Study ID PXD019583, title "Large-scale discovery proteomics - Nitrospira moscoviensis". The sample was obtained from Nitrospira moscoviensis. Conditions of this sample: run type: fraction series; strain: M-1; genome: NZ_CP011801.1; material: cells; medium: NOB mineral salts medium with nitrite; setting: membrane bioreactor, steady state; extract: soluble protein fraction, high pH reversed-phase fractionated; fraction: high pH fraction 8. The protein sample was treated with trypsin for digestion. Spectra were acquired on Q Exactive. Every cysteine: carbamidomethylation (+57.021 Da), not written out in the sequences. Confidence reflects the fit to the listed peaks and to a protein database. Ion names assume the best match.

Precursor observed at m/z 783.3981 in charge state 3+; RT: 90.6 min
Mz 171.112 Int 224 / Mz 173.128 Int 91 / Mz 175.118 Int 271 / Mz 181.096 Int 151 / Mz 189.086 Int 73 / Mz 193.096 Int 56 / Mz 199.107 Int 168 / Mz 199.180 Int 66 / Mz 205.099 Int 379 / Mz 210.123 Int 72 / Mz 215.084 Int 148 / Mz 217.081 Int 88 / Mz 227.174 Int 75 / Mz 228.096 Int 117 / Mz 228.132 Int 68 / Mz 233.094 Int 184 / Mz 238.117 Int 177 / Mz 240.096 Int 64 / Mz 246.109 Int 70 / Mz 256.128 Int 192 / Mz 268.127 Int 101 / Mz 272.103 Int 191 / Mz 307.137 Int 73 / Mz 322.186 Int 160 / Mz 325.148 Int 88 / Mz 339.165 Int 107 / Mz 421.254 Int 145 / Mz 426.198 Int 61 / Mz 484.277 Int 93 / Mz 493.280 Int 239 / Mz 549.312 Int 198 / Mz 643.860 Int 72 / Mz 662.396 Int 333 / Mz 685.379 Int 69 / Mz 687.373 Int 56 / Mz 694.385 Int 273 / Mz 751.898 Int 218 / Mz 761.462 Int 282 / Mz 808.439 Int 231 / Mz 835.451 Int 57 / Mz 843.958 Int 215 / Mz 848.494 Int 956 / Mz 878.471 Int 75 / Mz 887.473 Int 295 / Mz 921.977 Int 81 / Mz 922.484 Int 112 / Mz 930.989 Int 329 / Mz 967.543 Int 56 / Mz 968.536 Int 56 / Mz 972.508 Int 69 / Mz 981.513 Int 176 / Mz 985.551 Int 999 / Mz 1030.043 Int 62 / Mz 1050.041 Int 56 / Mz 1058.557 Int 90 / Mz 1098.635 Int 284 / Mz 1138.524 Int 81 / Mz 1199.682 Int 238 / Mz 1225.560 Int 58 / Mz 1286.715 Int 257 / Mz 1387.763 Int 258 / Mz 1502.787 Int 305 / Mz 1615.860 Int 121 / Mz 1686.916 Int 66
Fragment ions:
y(1) +R: 175.118
y(2) +F: 322.186
y(3) +V: 421.254
y(4) +Q: 549.312
y(5) +L: 662.396
y(6) +V: 761.462
y(7) +S: 848.494
y(8) +H: 985.551
y(8)++: 493.280
y(9) +L: 1098.635
y(10) +T: 1199.682
y(11) +S: 1286.715
y(11)++: 643.860
y(12) +T: 1387.763
y(12)++: 694.385
y(13) +D: 1502.787
y(13)++: 751.898
y(14) +L: 1615.860
y(14)++: 808.439
y(15) +A: 1686.916
y(15)++: 843.958
y(16)++ +S: 887.473
y(17)++ +S: 930.989
y(18)++ +T: 981.513
y(19)++ +P: 1030.043
y(20)++ +G: 1058.557
b(2) +MT: 233.094
y(8)-H2O: 967.543
y(8)-H2O++: 484.277
y(12)-H2O++: 685.379
y(15)-NH3++: 835.451
y(16)-H2O++: 878.471
y(17)-H2O++: 921.977
y(17)-NH3++: 922.484
y(18)-H2O++: 972.508
y(20)-NH3++: 1050.041
b(2)-H2O: 215.084
b(3)-H2O: 272.103
a(2): 205.099
int(PT-CO): 171.112
int(PT-H2O): 181.096
int(TS): 189.086
int(PT): 199.107
int(DT): 217.081
int(SSA-H2O): 228.096
int(QV): 228.132
int(TGP-H2O): 238.117
int(SSA): 246.109
int(TGP): 256.128
Putative peptide: MTGPTSSALDTSTLHSVLQVFR
Reliability: 0.99
Could also be: none close
Molecular formula: C101H166N28O34S | Theoretical neutral mass: 2347.1842 Da | Mass error: -5.0 ppm | Intensity explained: 90% | Measured neutral mass: 2347.172 Da | Order not shown by the fragments: M1-T2